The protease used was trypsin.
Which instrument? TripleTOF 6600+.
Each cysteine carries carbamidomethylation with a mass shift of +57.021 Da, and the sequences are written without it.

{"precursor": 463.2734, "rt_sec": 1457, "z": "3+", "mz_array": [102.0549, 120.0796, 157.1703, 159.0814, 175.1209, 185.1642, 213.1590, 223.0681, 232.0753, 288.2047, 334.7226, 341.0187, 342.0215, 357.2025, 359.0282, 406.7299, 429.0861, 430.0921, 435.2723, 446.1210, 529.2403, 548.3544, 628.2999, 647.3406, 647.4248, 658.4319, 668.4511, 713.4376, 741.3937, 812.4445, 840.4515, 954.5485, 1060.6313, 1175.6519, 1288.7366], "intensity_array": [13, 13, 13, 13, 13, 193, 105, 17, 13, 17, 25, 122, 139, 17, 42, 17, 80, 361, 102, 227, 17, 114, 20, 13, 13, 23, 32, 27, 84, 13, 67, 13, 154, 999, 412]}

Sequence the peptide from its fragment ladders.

The neutral mass of the precursor (m/z 463.2734, 3+) is 1386.798 Da.

y series, read from the C-terminus, starting from water plus a proton (19.018):
y1 175.1209: +156.1031 = R
y2 288.2047: +113.0838 = L/I
y3 435.2723: +147.0676 = F
y4 548.3544: +113.0821 = L/I
y5 647.4248: +99.0704 = V
y ion 1060.6313: +413.2065 = unidentified residues
y ion 1175.6519: +115.0206 = D
y ion 1288.7366: +113.0847 = L/I
Going from the last y ion to the whole peptide (MH+): 99.07 = V

Beginning at a proton (1.007), read the b ions from the N-terminus:
b2 213.1590: +212.1517 = possibly L/I + V (order not shown)
b ion 741.3937: +528.2347 = unidentified residues
b ion 840.4515: +99.0578 = V

Combined: VLD[413.2065 Da]VLFLR. These steps give only the mass of each gap. Leu and Ile weigh the same, so both are written L.

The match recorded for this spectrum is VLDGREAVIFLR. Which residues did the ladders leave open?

GREA weighs 413.202, for the gap of 413.2065.
The peptide's calculated mass is 1386.798 Da.

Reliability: secure
Fragment assignments: y10 1175.6519, y11 1288.7366, a2 185.1642, y9 1060.6313, y4 548.3544, b2 213.1590, y3 435.2723, b7 741.3937, b8 840.4515, y2 288.2047, imm E 102.0549, imm F 120.0796, y1 175.1209, y5 647.4248